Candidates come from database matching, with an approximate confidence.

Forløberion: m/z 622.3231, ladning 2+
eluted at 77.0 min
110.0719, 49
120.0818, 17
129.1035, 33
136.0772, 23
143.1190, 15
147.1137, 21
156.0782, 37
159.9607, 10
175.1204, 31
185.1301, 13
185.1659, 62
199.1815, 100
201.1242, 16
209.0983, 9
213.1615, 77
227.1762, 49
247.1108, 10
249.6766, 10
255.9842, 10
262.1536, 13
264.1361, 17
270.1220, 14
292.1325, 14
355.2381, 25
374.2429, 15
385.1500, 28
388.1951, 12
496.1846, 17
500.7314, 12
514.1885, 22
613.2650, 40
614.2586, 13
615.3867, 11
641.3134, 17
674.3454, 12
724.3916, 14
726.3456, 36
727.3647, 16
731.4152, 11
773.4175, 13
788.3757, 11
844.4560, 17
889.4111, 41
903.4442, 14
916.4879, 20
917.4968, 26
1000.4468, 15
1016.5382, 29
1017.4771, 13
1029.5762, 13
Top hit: LIQYIVEDGGH
Match probability: 0.99
Mass error: +5.8 ppm; Intensity explained: 60%; Backbone bonds with an ion: 8 of 10; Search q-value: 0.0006; Protein: Acetyl-CoA carboxylase 1 (ACACA, Q13085); Organism: Homo sapiens; Measured neutral mass: 1242.632 Da; Order taken from the database: none
Fragment matches: 156.0782: y1 | 270.1220: y3 | 385.1500: y4 | 514.1885: y5 | 613.2650: y6 | 726.3456: y7 | 889.4111: y8 | 1017.4771: y9 | 227.1762: b2 | 355.2381: b3 | 496.1846: y5-H2O | 1000.4468: y9-NH3 | 500.7314: y9-NH3^2 | 199.1815: a2 | 185.1659: internal-IV-CO | 213.1615: internal-IV | 264.1361: internal-QY-CO | 292.1325: internal-QY | 110.0719: H immonium | 136.0772: Y immonium

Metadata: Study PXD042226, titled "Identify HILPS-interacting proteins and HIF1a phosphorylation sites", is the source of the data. Sample from Homo sapiens. The sample: material: RNA pull-down eluate; treatment: bait: biotinylated antisense HILPS RNA (control). Protease: trypsin. MS/MS on Q Exactive, fragmentation by HCD.